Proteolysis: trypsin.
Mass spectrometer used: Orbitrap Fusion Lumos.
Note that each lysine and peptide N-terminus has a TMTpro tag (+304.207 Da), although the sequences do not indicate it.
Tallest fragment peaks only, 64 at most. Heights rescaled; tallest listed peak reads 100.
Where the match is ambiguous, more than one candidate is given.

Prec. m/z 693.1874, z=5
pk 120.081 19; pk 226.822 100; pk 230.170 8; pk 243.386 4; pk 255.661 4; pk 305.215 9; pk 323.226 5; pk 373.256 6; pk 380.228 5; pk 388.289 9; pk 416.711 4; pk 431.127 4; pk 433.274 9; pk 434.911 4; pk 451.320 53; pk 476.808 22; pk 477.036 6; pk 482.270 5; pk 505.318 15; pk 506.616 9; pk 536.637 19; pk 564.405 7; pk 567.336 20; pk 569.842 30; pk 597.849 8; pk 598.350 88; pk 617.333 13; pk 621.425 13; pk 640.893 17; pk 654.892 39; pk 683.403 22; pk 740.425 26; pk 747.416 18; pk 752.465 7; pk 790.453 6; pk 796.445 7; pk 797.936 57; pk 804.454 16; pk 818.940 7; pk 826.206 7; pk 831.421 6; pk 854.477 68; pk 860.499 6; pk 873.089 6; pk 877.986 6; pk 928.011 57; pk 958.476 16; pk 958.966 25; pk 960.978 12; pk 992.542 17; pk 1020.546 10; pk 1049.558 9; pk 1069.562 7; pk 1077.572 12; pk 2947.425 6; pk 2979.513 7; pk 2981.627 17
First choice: GASKGEGLGNQFLTNIRETEAIGHVVR
Reliability: 99%
Precursor mass error: -0.9 ppm
Explained intensity: 54%
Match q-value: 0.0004
Neutral mass: 3460.901 Da
Residues the ladder does not order: G1-A2, S3-K4, N15-I22, V25-R27
Assignments:
pk 120.081 19 [imm(F)]; pk 226.822 100 [?]; pk 230.170 8 [?]; pk 243.386 4 [?]; pk 255.661 4 [y4++]; pk 305.215 9 [cleaved tag]; pk 323.226 5 [?]; pk 373.256 6 [y3]; pk 380.228 5 [?]; pk 388.289 9 [?]; pk 416.711 4 [?]; pk 431.127 4 [?]; pk 433.274 9 [b2]; pk 434.911 4 [?]; pk 451.320 53 [?]; pk 476.808 22 [b4++]; pk 477.036 6 [?]; pk 482.270 5 [y9-H2O++]; pk 505.318 15 [b5++]; pk 506.616 9 [?]; pk 536.637 19 [?]; pk 564.405 7 [?]; pk 567.336 20 [y5]; pk 569.842 30 [b6++]; pk 597.849 8 [?]; pk 598.350 88 [b7++]; pk 617.333 13 [?]; pk 621.425 13 [?]; pk 640.893 17 [?]; pk 654.892 39 [b8++]; pk 683.403 22 [b9++]; pk 740.425 26 [b10++]; pk 747.416 18 [y13++]; pk 752.465 7 [?]; pk 790.453 6 [?]; pk 796.445 7 [?]; pk 797.936 57 [y14++]; pk 804.454 16 [b11++]; pk 818.940 7 [?]; pk 826.206 7 [?]; pk 831.421 6 [?]; pk 854.477 68 [y15++]; pk 860.499 6 [?]; pk 873.089 6 [?]; pk 877.986 6 [b12++]; pk 928.011 57 [y16++]; pk 958.476 16 [?]; pk 958.966 25 [?]; pk 960.978 12 [?]; pk 992.542 17 [?]; pk 1020.546 10 [?]; pk 1049.558 9 [?]; pk 1069.562 7 [?]; pk 1077.572 12 [y19++]; pk 2947.425 6 [?]; pk 2979.513 7 [?]; pk 2981.627 17 [?]